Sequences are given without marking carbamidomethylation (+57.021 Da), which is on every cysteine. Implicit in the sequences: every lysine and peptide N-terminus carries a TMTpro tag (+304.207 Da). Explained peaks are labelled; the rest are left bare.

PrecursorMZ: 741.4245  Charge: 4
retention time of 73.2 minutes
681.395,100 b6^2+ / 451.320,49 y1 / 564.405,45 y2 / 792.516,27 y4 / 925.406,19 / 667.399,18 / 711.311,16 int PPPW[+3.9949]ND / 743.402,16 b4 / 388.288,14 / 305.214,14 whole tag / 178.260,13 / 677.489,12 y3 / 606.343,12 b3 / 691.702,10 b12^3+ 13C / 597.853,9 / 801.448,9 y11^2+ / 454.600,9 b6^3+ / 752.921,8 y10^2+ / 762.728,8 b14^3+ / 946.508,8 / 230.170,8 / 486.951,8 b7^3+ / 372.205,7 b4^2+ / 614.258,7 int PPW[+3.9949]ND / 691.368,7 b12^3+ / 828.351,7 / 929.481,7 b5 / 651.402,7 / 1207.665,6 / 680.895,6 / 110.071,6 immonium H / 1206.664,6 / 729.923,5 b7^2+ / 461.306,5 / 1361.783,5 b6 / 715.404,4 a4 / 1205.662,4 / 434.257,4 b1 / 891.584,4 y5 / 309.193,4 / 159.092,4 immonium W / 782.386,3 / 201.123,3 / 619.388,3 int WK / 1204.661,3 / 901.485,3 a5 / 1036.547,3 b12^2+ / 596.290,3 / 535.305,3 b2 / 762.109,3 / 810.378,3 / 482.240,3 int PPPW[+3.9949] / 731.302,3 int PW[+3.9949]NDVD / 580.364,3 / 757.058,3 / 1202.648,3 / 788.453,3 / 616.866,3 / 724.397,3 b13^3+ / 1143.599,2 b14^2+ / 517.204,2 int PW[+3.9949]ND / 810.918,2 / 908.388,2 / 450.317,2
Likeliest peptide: ETAHWKPPPW[+3.9949]NDVDILK
Assignment confidence: 85%
Next best: -
Modified residues: oxidation to kynurenine on W10
Elemental formula: C119[13C]21H215N27[15N]6O36
Monoisotopic mass: 2961.6534 Da
Error: +5.2 ppm
From protein: NADH dehydrogenase [ubiquinone] iron-sulfur protein 2, mitochondrial (Ndufs2, Q91WD5)
Protein positions: 57-73
Taxon: Mus musculus
Order taken from the database: P8-D12

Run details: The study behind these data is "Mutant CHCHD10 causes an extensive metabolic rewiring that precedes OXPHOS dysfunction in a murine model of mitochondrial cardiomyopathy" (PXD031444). The specimen is from Mus musculus. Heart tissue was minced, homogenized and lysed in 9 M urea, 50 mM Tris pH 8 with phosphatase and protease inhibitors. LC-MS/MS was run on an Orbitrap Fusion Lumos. Proteins were subjected to digestion with trypsin. Tandem mass spectra were obtained on Orbitrap Fusion Lumos by means of HCD fragmentation.